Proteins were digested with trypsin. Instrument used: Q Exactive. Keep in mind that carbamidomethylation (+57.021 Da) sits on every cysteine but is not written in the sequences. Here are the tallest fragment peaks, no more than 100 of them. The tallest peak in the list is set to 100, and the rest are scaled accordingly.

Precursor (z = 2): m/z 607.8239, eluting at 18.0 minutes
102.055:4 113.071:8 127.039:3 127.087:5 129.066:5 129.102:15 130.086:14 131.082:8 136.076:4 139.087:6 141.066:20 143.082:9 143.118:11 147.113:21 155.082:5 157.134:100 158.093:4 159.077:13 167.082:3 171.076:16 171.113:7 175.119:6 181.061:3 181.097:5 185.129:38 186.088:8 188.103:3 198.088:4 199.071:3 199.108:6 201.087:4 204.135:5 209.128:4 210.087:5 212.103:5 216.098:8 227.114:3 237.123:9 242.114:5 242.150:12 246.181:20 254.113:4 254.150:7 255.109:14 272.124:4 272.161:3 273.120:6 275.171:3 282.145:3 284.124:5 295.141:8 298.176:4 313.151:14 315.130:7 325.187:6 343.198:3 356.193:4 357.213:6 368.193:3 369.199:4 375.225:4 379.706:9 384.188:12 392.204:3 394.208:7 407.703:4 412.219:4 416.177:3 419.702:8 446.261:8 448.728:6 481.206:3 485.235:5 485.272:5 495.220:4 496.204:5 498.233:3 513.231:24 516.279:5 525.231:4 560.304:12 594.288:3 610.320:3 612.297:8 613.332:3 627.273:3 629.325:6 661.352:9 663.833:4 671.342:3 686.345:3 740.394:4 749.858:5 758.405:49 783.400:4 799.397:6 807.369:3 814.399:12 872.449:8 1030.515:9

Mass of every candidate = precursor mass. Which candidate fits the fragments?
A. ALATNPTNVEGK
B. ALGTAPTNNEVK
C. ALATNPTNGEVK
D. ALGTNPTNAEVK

D
Matched b and y ions: 6 for A, 8 for B, 7 for C and 13 for D.

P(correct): 99%
Explained peaks: 157.134: a(2) | 758.405: y(7) | 185.129: b(2) | 513.231: internal-PTNAE | 147.113: y(1) | 246.181: y(2) | 141.066: internal-GT-18 | 129.102: y(1)-18 | 130.086: y(1)-17 | 313.151: internal-TNP | 255.109: internal-GTN-18 | 159.077: internal-GT | 384.188: internal-PTNA | 242.150: b(3) | 560.304: y(5) | 143.118: internal-LG-28 | 379.706: y(7)(2+) | 1030.515: y(10) | 661.352: y(6) | 872.449: y(8) | 295.141: internal-TNP-18 | 216.098: internal-TN | 186.088: internal-NA | 446.261: y(4) | 131.082: internal-GT-28 | 612.297: internal-PTNAEV | 254.150: internal-LGT-18 | 315.130: internal-NAE | 171.113: internal-LG | 199.108: internal-PT | 357.213: y(3)-18 | 273.120: internal-GTN | 325.187: b(4)-18 | 212.103: internal-NP | 181.097: internal-PT-18 | 201.087: internal-AE | 375.225: y(3) | 198.088: internal-TN-18 | 158.093: internal-NA-28 | 102.055: imm. E | 740.394: y(7)-18 | 343.198: b(4) | 416.177: internal-TNAE | 272.161: internal-LGT | 188.103: internal-TN-28